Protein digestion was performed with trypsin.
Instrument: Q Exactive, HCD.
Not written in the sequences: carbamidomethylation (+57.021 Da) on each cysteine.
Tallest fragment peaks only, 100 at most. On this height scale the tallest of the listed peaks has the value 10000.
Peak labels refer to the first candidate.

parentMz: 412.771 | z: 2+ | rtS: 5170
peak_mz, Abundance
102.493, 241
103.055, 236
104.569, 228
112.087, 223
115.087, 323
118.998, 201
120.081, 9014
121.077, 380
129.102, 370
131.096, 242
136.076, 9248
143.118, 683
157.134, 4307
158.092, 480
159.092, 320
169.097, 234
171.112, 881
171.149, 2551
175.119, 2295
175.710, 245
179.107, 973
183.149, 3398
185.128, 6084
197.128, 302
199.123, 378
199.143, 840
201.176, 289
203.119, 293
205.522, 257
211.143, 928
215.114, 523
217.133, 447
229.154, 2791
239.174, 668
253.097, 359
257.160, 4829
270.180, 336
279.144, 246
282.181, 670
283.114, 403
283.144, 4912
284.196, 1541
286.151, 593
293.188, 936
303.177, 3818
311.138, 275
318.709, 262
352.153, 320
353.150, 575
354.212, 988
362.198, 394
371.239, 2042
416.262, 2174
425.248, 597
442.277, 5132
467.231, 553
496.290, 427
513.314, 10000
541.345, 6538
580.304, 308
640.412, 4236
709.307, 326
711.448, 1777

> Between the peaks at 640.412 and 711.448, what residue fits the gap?
The observed gap, 71.036, agrees with the residue mass of alanine (A), 71.037.

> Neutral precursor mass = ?
823.527 Da; that is (m/z − 1.00728) times 2.

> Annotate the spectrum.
{"175.119": "y(1)", "371.239": "y(3)", "442.277": "y(4)", "541.345": "y(5)", "640.412": "y(6)", "711.448": "y(7)", "185.128": "b(2)", "284.196": "b(3)", "158.092": "y(1)-NH3", "257.160": "y(2)-NH3", "354.212": "y(3)-NH3", "425.248": "y(4)-NH3", "157.134": "a(2)", "270.180": "internal AVV", "112.087": "Imm-R-NH3"}

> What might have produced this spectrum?
LAVVAPVR (99%)

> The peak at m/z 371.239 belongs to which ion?
The peak at m/z 371.239 belongs to y(3), i.e. the last 3 residues (PVR), charge 1+.

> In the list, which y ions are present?
y1, y3, y4, y5, y6 and y7.